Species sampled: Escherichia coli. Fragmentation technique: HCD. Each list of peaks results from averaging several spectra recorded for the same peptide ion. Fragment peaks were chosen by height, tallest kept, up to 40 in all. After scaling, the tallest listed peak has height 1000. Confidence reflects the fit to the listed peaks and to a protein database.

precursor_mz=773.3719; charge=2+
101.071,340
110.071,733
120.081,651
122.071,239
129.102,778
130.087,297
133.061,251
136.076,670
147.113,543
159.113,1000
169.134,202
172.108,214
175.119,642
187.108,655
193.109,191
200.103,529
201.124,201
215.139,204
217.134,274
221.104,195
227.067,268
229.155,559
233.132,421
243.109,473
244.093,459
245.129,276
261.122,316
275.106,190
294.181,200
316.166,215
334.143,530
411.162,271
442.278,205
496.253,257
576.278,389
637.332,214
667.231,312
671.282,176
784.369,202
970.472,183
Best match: SVM(+15.99)IDASHLPFAQN (probable)
Modified residues: oxidation on M3
Molecular formula: C67H104N18O22S
Monoisotopic mass: 1544.7293 Da
Matched intensity: 43%
Protein: D-tagatose-1,6-bisphosphate aldolase subunit GatY (gatY, P0C8J6)
Annotation: immonium Q at 101.071, immonium H at 110.071, immonium F at 120.081, y(1)+ at 133.061, a(2)+ at 159.113, b(2)+ at 187.108, y(2)-H2O+ at 243.109, y(2)-NH3+ at 244.093, y(2)+ at 261.122, int(PFA) at 316.166, b(3)+ at 334.143, int(DASH) at 411.162, y(5)+ at 576.278, b(9)+ at 970.472